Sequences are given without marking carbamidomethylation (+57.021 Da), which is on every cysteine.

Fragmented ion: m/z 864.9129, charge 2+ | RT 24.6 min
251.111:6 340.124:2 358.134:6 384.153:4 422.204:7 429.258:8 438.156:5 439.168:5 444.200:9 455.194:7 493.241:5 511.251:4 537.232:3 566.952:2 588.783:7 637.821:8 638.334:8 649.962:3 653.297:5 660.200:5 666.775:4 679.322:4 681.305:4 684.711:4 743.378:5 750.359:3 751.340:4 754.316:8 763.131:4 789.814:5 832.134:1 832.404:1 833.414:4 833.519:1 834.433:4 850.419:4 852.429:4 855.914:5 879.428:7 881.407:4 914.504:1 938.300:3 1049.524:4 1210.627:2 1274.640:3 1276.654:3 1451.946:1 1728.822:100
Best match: GPNDAPQAVGTEVAQM(ox)K (90%)
Mods: oxidation on M16
Molecular formula: C71H117N21O27S
Theoretical neutral mass: 1727.8148 Da
Precursor error: -2.1 ppm
Protein: Cell division protein FtsN (ftsN, B8GX61)
Location: 59-75
Organism: Caulobacter vibrioides
Precursor neutral mass: 1727.811 Da
Residues the ladder does not order: G1-D4, P6-Q7, G10-V13, Q15-K17
Marked peaks:
251.111 6 b(3)-H2O
340.124 2 n/a
358.134 6 n/a
384.153 4 b(4)
422.204 7 y(3)
429.258 8 n/a
438.156 5 b(5)-NH3
439.168 5 n/a
444.200 9 n/a
455.194 7 b(5)
493.241 5 y(4)
511.251 4 n/a
537.232 3 n/a
566.952 2 n/a
588.783 7 n/a
637.821 8 y(12) 2+
638.334 8 n/a
649.962 3 n/a
653.297 5 n/a
660.200 5 n/a
666.775 4 n/a
679.322 4 n/a
681.305 4 n/a
684.711 4 n/a
743.378 5 n/a
750.359 3 n/a
751.340 4 b(8)
754.316 8 n/a
763.131 4 n/a
789.814 5 n/a
832.134 1 n/a
832.404 1 b(9)-H2O
833.414 4 n/a
833.519 1 n/a
834.433 4 n/a
850.419 4 b(9)
852.429 4 n/a
855.914 5 precursor-H2O 2+
879.428 7 y(8)
881.407 4 n/a
914.504 1 n/a
938.300 3 n/a
1049.524 4 y(10)
1210.627 2 n/a
1274.640 3 y(12)
1276.654 3 n/a
1451.946 1 n/a
1728.822 100 precursor

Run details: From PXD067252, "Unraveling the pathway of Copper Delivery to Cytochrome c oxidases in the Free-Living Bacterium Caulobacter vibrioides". The biological material was derived from Caulobacter vibrioides NA1000. Sample conditions: strain: NA1000; material: whole cells. Protease: trypsin. Spectrometer: timsTOF Pro.